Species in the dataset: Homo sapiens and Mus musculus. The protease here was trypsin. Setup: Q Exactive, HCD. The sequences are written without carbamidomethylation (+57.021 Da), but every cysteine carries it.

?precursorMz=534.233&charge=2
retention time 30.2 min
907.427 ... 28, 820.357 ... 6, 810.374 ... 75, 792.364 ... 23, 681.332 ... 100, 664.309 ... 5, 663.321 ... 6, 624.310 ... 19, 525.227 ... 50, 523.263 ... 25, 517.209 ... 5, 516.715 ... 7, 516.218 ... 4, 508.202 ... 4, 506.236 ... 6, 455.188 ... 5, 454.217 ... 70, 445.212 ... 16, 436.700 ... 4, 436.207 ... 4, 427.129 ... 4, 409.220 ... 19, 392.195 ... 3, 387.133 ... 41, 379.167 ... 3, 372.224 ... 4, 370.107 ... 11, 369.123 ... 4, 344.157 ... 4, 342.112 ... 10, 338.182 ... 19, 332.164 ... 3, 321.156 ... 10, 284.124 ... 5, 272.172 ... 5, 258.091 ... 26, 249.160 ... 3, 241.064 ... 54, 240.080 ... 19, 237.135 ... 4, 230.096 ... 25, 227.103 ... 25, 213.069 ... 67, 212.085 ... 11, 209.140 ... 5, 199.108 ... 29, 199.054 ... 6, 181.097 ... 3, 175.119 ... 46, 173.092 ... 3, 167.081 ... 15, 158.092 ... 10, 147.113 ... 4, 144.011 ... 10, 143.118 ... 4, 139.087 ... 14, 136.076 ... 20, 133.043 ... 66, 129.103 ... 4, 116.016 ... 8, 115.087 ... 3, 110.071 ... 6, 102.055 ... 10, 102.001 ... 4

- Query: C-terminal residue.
  R, that is, arginine.

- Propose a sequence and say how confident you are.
    CPEGTNAYR, 99%

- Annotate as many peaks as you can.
  immonium E (102.06) | a1 (133.04) | immonium Y (136.08) | y1-NH3 (158.09) | y1 (175.12) | internal-PE-CO (199.11) | internal-PE (227.10) | a2 (230.10) | b2-H2O (240.08) | b2 (258.09) | internal-PEG (284.12) | y2-NH3 (321.16) | y6-H2O++ (332.16) | y2 (338.18) | internal-GTNA (344.16) | b3-H2O (369.12) | b3 (387.13) | y3-NH3 (392.20) | y3 (409.22) | y8-H2O++ (445.21) | y8++ (454.22) | y4-NH3 (506.24) | y4 (523.26) | precursor-H2O++ (525.23) | y5 (624.31) | y6-H2O (663.32) | y6-NH3 (664.31) | y6 (681.33) | y7-H2O (792.36) | y7 (810.37) | y8 (907.43)

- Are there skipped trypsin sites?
  No site was missed.